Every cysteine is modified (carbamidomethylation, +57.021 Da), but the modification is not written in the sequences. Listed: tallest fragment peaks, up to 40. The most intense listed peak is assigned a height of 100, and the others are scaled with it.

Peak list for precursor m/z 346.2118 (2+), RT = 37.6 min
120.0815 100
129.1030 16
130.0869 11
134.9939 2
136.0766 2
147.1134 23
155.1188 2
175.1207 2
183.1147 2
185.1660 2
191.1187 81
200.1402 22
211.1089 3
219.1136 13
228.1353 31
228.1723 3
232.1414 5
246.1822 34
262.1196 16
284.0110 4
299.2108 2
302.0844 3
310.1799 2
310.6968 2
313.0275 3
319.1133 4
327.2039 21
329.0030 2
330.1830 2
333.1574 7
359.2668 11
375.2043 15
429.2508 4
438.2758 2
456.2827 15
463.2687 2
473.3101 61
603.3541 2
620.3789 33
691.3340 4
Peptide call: AFNLVK
Estimated confidence: strong, 95%
Modified residues: none; Elemental formula: C33H54N8O8; Precursor error: +3.7 ppm; Intensity explained: 90%; Bonds covered: 5 of 5; Measured neutral mass: 690.409 Da; Order not shown by the fragments: none
Fragment ions:
120.0815	immonium F
129.1030	y1-H2O
130.0869	y1-NH3
147.1134	y1
191.1187	a2
200.1402	internal NL-CO
219.1136	b2
228.1353	internal NL
228.1723	y2-H2O
246.1822	y2
262.1196	internal FN
310.6968	y5++
327.2039	internal NLV
333.1574	b3
359.2668	y3
375.2043	internal FNL
456.2827	y4-NH3
473.3101	y4
603.3541	y5-NH3
620.3789	y5

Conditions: Derived from Homo sapiens. Digest: trypsin. Fragmentation used: HCD.